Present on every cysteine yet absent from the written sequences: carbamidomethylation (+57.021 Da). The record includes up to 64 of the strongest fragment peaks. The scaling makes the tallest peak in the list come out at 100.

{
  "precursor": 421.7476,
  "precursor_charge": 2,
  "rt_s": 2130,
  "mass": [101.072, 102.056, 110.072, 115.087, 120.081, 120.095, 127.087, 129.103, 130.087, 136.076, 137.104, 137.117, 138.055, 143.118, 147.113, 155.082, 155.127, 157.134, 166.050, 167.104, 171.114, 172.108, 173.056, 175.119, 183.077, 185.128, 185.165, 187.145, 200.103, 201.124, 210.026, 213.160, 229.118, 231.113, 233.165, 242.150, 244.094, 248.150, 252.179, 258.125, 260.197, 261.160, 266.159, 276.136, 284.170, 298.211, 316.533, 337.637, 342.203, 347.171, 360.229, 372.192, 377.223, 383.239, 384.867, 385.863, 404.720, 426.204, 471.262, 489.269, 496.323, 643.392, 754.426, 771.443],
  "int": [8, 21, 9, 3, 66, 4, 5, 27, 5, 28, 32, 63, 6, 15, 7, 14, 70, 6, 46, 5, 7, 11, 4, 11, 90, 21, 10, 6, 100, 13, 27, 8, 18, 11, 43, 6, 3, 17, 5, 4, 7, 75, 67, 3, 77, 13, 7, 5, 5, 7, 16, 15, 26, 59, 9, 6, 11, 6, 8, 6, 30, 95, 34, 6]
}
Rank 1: AQFLVEK(+8.01) [0.99]
Modified residues: a heavy SILAC label on K7; Calculated mass: 841.4789 Da; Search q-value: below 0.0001; From protein: Prohibitin-2 (PHB2, Q99623); Observed mass: 841.481 Da; Residues the ladder does not order: A1-Q2
Peak assignments: imm(Q) at 101.072, imm(E) at 102.056, imm(F) at 120.081, y1-H2O at 137.117, y1 at 155.127, a2 at 172.108, b2-NH3 at 183.077, int(LV-CO) at 185.165, b2 at 200.103, int(VE-CO) at 201.124, int(LV) at 213.160, int(VE) at 229.118, int(FL-CO) at 233.165, int(FL) at 261.160, y2-H2O at 266.159, int(QF) at 276.136, y2 at 284.170, int(LVE) at 342.203, b3 at 347.171, int(FLV) at 360.229, y6-H2O²⁺ at 377.223, y3 at 383.239, int(FLVE) at 489.269, y4 at 496.323, y5 at 643.392, y6-NH3 at 754.426

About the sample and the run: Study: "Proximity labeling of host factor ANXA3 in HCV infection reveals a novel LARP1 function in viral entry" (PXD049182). Conditions of this sample: organism: Homo sapiens; hepatitis C virus; strain: Huh7.5; material: cell lysate streptavidin pull-down; extract: biotinylated proteins, streptavidin enrichment, in-gel trypsin digest. Protease for the digest: trypsin. The mass spectrometer used was Q Exactive, with HCD as the fragmentation method.